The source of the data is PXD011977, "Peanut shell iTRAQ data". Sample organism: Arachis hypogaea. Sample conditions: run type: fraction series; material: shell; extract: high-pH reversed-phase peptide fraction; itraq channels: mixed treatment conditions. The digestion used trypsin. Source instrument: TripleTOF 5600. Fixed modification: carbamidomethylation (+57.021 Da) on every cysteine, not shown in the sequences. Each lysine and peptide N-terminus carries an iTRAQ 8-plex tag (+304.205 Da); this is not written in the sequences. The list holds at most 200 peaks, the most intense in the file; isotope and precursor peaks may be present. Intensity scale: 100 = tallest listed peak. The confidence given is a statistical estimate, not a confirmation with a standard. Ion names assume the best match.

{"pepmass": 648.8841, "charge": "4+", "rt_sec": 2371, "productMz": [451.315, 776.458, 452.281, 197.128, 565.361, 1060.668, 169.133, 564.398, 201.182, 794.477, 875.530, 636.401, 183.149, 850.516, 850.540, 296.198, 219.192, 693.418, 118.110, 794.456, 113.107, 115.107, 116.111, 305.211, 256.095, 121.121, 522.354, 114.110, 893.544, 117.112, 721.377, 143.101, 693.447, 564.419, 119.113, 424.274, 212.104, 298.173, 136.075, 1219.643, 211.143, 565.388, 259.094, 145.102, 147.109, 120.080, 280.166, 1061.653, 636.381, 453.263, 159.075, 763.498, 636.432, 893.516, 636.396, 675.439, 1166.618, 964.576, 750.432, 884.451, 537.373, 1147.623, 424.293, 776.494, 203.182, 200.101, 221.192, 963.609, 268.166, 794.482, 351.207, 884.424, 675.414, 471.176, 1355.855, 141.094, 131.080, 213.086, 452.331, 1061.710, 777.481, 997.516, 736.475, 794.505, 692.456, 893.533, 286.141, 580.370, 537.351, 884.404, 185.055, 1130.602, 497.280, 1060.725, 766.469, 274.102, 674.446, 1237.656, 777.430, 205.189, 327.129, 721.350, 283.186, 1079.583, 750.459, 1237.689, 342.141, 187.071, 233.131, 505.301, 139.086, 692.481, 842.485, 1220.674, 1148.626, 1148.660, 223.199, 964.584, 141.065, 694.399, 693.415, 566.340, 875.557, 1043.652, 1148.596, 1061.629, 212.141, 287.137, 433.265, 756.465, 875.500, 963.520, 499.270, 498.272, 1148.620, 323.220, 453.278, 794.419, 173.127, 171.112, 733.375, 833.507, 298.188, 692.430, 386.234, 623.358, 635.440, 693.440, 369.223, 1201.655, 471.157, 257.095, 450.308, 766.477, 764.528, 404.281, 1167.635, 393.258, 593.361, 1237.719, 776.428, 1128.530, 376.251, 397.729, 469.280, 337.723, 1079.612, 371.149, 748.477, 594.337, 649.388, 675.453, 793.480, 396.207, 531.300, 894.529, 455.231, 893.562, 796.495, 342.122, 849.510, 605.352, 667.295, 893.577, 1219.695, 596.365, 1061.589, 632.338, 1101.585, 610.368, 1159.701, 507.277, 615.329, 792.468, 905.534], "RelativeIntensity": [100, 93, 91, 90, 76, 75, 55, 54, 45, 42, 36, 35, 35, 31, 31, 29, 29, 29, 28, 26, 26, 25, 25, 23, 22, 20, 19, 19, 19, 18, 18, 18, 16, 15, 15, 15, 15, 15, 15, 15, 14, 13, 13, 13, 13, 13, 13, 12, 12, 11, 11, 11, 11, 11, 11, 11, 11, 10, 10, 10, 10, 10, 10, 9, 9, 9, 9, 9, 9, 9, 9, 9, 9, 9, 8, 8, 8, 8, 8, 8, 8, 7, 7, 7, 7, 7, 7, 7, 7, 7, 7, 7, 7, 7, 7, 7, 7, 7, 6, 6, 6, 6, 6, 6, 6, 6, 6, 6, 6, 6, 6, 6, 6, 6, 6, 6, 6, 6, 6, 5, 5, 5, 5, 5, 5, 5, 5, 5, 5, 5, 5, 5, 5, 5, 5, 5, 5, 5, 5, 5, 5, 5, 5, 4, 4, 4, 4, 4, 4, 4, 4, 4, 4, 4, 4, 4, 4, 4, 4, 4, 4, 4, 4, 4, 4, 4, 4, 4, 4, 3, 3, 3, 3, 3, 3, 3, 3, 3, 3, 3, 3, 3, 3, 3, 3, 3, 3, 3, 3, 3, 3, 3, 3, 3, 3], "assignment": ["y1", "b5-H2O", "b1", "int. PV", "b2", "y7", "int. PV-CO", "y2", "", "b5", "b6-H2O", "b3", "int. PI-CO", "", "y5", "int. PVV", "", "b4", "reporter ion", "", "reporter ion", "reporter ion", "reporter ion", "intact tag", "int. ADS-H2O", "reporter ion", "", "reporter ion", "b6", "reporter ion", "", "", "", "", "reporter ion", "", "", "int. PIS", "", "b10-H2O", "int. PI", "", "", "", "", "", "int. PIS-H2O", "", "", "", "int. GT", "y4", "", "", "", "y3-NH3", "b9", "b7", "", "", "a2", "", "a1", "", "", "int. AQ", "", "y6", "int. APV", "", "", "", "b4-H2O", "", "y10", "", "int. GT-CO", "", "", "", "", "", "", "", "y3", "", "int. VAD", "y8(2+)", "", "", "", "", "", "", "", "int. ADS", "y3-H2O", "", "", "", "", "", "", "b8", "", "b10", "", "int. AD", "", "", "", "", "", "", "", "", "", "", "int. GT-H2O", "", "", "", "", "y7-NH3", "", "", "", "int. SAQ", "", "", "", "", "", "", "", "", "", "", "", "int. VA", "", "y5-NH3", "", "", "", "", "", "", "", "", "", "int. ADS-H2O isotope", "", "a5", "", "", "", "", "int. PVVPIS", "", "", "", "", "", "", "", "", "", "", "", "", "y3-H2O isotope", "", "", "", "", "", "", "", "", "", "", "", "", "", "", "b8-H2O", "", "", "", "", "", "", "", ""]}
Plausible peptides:
#1 FIAGTVADSAPVVPISAQLK: 99%
Chemical formula: C105[13C]14H198N28[15N]2O33
Monoisotopic mass: 2591.5148 Da
Share of listed intensity explained: 59%
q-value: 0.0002
Species: Arachis hypogaea
Neutral mass: 2591.507 Da